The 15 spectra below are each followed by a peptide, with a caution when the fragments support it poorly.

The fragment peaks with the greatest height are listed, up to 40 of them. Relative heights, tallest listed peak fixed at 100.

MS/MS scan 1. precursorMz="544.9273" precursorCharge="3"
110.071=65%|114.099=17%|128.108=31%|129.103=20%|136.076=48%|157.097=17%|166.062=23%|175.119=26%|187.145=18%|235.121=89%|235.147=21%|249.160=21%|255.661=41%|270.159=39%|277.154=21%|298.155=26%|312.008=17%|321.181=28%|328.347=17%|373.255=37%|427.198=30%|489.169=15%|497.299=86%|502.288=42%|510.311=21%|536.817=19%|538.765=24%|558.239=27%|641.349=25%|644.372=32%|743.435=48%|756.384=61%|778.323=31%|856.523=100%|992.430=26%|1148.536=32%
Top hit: WLE[Dehydrated]M[Oxidation]YGVDMHVVR [65%]; else W[Oxidation]LE[Dehydrated]MYGVDMHVVR [20%]; else something else [15%]
The peaks do not settle the modification site.
Protein's organism: Homo sapiens
Ions assigned for the leading candidate: 110.071 [imm. H], 136.076 [imm. Y], 175.119 [y1], 255.661 [y4²⁺], 321.181 [y5²⁺], 373.255 [y3], 510.311 [y4], 558.239 [b4], 641.349 [y5], 756.384 [y6], 778.323 [b6]

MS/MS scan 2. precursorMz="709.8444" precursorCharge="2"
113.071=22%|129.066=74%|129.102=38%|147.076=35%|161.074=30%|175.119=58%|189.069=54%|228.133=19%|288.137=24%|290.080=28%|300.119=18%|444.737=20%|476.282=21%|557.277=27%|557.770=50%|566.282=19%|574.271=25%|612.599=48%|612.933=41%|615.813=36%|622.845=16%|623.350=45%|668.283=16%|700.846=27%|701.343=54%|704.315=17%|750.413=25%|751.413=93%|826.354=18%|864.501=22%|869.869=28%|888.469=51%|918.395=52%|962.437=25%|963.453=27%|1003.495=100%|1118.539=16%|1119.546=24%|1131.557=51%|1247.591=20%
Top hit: GMVQN[Deamidated]HQFSTLR [99%]
Share of listed intensity explained: 52% | Protein's organism: Homo sapiens
Ions assigned: 161.074 [a2], 175.119 [y1], 189.069 [b2], 228.133 [int. VQ], 288.137 [b3], 444.737 [y7²⁺], 476.282 [y4], 557.277 [y9-H2O²⁺], 557.770 [y9-NH3²⁺], 566.282 [y9²⁺], 615.813 [y10²⁺], 623.350 [y5], 668.283 [b6], 700.846 [parent-H2O²⁺], 751.413 [y6], 888.469 [y7], 1003.495 [y8], 1131.557 [y9]

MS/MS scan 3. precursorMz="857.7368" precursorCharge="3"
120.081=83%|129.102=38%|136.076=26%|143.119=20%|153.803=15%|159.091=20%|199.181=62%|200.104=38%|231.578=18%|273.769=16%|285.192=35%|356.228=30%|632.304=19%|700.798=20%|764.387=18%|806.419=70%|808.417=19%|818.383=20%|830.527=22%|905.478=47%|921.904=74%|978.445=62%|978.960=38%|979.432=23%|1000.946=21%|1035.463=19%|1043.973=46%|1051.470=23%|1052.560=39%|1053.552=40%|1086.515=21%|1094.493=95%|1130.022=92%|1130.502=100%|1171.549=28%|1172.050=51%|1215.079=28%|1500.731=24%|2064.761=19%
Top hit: AAGLATMISTMRPDIDN[Deamidated]MDEYVR [65%]; else something else [35%]
Ions assigned: 136.076 [imm. Y], 200.104 [b3], 921.904 [y15²⁺], 978.445 [y16²⁺], 1035.463 [y17-NH3²⁺], 1043.973 [y17²⁺], 1094.493 [y18²⁺], 1130.022 [y19²⁺], 1215.079 [y21²⁺]

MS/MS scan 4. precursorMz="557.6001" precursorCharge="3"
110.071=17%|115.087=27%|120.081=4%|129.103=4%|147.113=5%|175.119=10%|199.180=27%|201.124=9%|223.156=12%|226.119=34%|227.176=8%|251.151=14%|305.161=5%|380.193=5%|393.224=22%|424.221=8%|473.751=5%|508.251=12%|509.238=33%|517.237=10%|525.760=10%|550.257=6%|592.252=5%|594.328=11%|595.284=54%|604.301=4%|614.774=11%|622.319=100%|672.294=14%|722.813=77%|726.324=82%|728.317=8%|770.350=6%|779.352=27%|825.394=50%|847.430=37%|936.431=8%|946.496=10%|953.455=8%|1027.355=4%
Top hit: ILTDEMLLQAC[Carbamidomethyl]EGR and a sodium ion in place of a proton (+21.982 Da), position not fixed by the fragments [90%]
Protein's organism: Homo sapiens
Ions assigned: 175.119 [y1], 199.180 [a2], 227.176 [b2], 473.751 [y8²⁺], 509.238 [int. E[Cation:Na]MLL], 592.252 [y5], 614.774 [y10²⁺], 672.294 [y11²⁺], 722.813 [y12²⁺], 770.350 [y13-H2O²⁺], 779.352 [y13²⁺], 946.496 [y8]

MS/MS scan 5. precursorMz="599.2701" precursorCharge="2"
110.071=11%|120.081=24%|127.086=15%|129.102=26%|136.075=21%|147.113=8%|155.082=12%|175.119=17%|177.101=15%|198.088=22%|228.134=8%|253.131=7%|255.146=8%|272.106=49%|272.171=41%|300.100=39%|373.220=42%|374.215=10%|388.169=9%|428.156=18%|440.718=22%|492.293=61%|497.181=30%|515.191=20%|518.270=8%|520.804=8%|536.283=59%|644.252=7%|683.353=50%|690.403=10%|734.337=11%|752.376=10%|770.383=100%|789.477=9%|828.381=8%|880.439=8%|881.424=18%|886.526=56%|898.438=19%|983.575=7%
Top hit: C[Pyro-carbamidomethyl]GVQSFYTPR [70%]; else something else [30%]
Ions assigned: 120.081 [imm. F], 136.075 [imm. Y], 175.119 [y1], 228.134 [int. VQ], 255.146 [y2-NH3], 272.106 [a3], 272.171 [y2], 300.100 [b3], 373.220 [y3], 428.156 [b4], 440.718 [y7-H2O²⁺], 497.181 [b5-H2O], 515.191 [b5], 518.270 [y4-H2O], 536.283 [y4], 644.252 [b6-H2O], 683.353 [y5], 752.376 [y6-H2O], 770.383 [y6], 880.439 [y7-H2O], 881.424 [y7-NH3], 898.438 [y7]

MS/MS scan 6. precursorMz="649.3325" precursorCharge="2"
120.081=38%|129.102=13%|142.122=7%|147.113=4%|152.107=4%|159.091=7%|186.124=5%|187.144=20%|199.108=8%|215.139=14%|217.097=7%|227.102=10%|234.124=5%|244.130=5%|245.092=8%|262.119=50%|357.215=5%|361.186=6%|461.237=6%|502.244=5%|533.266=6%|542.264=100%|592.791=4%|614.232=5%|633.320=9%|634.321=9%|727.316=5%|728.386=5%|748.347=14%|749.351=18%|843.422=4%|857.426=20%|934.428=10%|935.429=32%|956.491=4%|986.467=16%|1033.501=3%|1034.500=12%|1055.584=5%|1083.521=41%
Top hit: LTPEEEEILN[Ammonia-loss]K [75%]; else something else [25%]
Ions assigned: 129.102 [y1-H2O], 147.113 [y1], 187.144 [a2], 199.108 [int. TP], 215.139 [b2], 227.102 [y2-NH3], 244.130 [y2], 357.215 [y3], 542.264 [y9²⁺], 592.791 [y10²⁺], 614.232 [int. PEEEE], 727.316 [int. PEEEEI], 728.386 [y6], 857.426 [y7], 986.467 [y8], 1083.521 [y9]

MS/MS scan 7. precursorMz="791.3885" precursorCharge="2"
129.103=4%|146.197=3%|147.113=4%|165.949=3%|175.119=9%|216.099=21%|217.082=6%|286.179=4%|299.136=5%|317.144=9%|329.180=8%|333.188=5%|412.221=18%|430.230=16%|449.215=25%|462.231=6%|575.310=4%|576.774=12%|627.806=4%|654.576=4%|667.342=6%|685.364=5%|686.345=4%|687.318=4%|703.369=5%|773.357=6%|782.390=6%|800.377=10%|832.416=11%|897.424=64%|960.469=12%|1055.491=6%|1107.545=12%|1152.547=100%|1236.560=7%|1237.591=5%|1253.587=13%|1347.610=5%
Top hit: SGALTPSAPPGPEMNR [90%]
Share of listed intensity explained: 72% | Protein's organism: Homo sapiens
Ions assigned: 175.119 [y1], 216.099 [b3], 329.180 [b4], 412.221 [b5-H2O], 430.230 [b5], 449.215 [y8²⁺], 576.774 [y11²⁺], 667.342 [b8-H2O], 685.364 [b8], 782.390 [b9], 800.377 [y7], 897.424 [y8], 1055.491 [y10], 1152.547 [y11], 1236.560 [y12-NH3], 1253.587 [y12]

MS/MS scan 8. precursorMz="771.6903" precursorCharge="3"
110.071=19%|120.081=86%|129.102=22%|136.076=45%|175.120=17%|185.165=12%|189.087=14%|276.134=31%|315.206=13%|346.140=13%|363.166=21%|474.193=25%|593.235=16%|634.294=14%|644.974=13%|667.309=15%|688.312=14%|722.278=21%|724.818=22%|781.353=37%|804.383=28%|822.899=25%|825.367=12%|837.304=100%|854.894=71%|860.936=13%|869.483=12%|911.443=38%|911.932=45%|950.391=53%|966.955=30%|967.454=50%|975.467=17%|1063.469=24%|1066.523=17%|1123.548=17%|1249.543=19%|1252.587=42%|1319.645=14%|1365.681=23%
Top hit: ESFQIFLDELHEHGQLHSM[Oxidation] [90%]
Share of listed intensity explained: 48% | Protein's organism: Homo sapiens
Ions assigned: 110.071 [imm. H], 120.081 [imm. F], 189.087 [a2], 346.140 [b3-H2O], 363.166 [int. SFQ], 474.193 [b4-H2O], 667.309 [y11²⁺], 688.312 [y6], 724.818 [y12²⁺], 781.353 [y13²⁺], 804.383 [b13-H2O²⁺], 822.899 [y14-CH4SO²⁺], 825.367 [y7], 854.894 [y14²⁺], 911.443 [y15²⁺], 966.955 [y16-NH3²⁺], 967.454 [y16-NH3²⁺ iso1], 975.467 [y16²⁺]

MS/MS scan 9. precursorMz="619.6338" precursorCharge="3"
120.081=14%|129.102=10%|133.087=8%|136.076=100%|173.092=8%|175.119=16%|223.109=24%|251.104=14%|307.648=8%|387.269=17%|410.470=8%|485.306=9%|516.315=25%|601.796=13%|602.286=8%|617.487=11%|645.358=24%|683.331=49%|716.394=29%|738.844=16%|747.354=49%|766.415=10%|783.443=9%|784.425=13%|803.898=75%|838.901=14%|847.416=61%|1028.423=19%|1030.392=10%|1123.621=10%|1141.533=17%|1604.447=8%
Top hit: unknown

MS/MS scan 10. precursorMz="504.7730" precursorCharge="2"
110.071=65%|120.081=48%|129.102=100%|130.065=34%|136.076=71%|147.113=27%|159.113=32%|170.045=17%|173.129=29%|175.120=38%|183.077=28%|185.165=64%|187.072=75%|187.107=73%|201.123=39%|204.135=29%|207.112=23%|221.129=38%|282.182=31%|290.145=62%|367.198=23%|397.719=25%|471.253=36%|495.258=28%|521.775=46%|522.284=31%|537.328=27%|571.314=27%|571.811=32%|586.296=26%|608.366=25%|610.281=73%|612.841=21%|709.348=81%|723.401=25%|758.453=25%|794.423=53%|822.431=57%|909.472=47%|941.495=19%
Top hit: VSIVN[Deamidated]QYGK [98%]
Share of listed intensity explained: 41% | Protein's organism: Homo sapiens
Ions assigned: 129.102 [y1-H2O], 136.076 [imm. Y], 147.113 [y1], 159.113 [a2], 187.107 [b2], 204.135 [y2], 282.182 [b3-H2O], 367.198 [y3], 495.258 [y4], 610.281 [y5], 709.348 [y6], 822.431 [y7], 909.472 [y8]

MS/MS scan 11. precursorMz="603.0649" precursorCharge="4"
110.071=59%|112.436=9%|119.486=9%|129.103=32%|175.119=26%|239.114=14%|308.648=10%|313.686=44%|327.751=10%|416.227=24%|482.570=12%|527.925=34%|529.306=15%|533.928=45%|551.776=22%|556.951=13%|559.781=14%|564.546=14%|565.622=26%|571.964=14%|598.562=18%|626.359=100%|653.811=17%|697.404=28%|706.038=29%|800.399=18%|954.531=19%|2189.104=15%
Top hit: GVHTGSSRPPAPSSHGSLAPLGPSR [90%]
Share of listed intensity explained: 68% | Protein's organism: Homo sapiens
Ions assigned: 110.071 [imm. H], 129.103 [a2], 175.119 [y1], 239.114 [int. HT], 313.686 [y6²⁺], 416.227 [y4], 529.306 [y5], 533.928 [b17³⁺], 598.562 [parent-H2O⁴⁺], 626.359 [y6], 697.404 [y7], 706.038 [y22³⁺], 800.399 [b17²⁺], 954.531 [y10]

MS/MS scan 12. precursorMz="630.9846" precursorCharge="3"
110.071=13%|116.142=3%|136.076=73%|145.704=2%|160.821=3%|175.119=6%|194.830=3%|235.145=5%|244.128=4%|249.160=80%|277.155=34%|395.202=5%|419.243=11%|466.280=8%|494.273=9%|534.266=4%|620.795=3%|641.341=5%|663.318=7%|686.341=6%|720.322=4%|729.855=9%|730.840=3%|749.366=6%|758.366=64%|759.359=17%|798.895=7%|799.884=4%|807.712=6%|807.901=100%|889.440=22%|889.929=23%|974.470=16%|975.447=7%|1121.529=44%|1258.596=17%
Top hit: LYVGSLHFN[Ammonia-loss]ITEDMLR [70%]; else something else [30%]
Ions assigned: 110.071 [imm. H], 136.076 [imm. Y], 175.119 [y1], 244.128 [int. VGS], 249.160 [a2], 277.155 [b2], 395.202 [int. GSLH], 419.243 [y3], 534.266 [y4], 620.795 [y10-H2O²⁺], 663.318 [y5], 686.341 [y11²⁺], 729.855 [y12²⁺], 749.366 [y13-H2O²⁺], 758.366 [y13²⁺], 798.895 [y14-H2O²⁺], 807.901 [y14²⁺], 889.440 [y15²⁺], 974.470 [y8], 1121.529 [y9], 1258.596 [y10]

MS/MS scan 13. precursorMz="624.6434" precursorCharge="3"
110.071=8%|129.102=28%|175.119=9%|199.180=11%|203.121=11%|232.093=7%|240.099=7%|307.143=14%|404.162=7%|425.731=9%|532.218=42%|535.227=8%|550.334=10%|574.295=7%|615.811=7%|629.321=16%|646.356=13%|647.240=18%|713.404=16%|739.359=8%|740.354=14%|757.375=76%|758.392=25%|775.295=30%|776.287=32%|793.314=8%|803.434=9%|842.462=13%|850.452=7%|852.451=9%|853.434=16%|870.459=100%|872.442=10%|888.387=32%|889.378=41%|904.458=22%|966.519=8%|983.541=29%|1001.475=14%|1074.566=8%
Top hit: KLEEEQIILEDQN[Ammonia-loss]C[Carbamidomethyl]K [65%]; else KLEEEQIILEDQ[Ammonia-loss]NC[Carbamidomethyl]K [10%]; else something else [25%]
The peaks do not settle the modification site.
Ions assigned for the leading candidate: 129.102 [y1-H2O], 307.143 [y2], 404.162 [y3], 532.218 [y4], 629.321 [b5], 647.240 [y5], 739.359 [b6-H2O], 740.354 [b6-NH3], 757.375 [b6], 776.287 [y6], 842.462 [a7], 852.451 [b7-H2O], 853.434 [b7-NH3], 870.459 [b7], 889.378 [y7], 966.519 [b8-NH3], 983.541 [b8]

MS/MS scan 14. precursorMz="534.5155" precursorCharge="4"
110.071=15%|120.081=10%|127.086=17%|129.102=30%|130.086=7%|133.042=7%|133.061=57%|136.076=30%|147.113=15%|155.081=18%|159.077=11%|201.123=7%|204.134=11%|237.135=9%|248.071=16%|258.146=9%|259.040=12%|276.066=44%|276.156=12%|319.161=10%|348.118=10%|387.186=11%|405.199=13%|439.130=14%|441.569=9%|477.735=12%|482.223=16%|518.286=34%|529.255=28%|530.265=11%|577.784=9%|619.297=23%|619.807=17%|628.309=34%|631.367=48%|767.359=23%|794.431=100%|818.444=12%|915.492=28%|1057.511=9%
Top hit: HVDRPPPEEPTIGDIYN[Deamidated]GK [99%]
Share of listed intensity explained: 36% | Protein's organism: Homo sapiens
Ions assigned: 110.071 [imm. H], 129.102 [y1-H2O], 130.086 [y1-NH3], 136.076 [imm. Y], 147.113 [y1], 204.134 [y2], 237.135 [b2], 319.161 [y3], 387.186 [int. TIGD], 482.223 [y4], 529.255 [b9²⁺], 530.265 [parent-NH3⁴⁺], 577.784 [b10²⁺], 619.297 [b11-H2O²⁺], 628.309 [b11²⁺], 767.359 [y7], 1057.511 [b9]

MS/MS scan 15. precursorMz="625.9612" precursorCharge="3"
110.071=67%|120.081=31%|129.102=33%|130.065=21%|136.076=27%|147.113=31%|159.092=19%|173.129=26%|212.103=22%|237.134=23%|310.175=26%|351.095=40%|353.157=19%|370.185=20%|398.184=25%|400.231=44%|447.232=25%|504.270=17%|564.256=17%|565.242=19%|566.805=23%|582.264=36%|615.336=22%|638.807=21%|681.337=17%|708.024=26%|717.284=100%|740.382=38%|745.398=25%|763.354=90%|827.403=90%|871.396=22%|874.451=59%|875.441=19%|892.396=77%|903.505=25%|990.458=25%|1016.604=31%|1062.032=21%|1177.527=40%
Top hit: [Delta:H(2)C(2)]-QGWTTVGDLEGC[Carbamidomethyl]VHYK [90%]
Share of listed intensity explained: 46% | Protein's organism: Homo sapiens
Ions assigned: 110.071 [imm. H], 129.102 [y1-H2O], 136.076 [imm. Y], 147.113 [y1], 159.092 [imm. W], 212.103 [b2], 237.134 [int. VH], 310.175 [y2], 370.185 [a3], 398.184 [b3], 447.232 [y3], 582.264 [b5-H2O], 638.807 [y11²⁺], 681.337 [b6-H2O], 763.354 [y6], 871.396 [b8], 892.396 [y7], 1177.527 [y10]

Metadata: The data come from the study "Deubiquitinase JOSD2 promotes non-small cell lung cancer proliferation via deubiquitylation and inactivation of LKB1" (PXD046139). The material is from Homo sapiens. The study asks how the deubiquitinase JOSD2 promotes non-small cell lung cancer growth, and it identifies LKB1 as a substrate whose kinase activity JOSD2 suppresses. The sample: material: cell lysate affinity pull-down. Proteins were subjected to digestion with trypsin. Fragment spectra were generated by HCD and measured on Q Exactive Plus.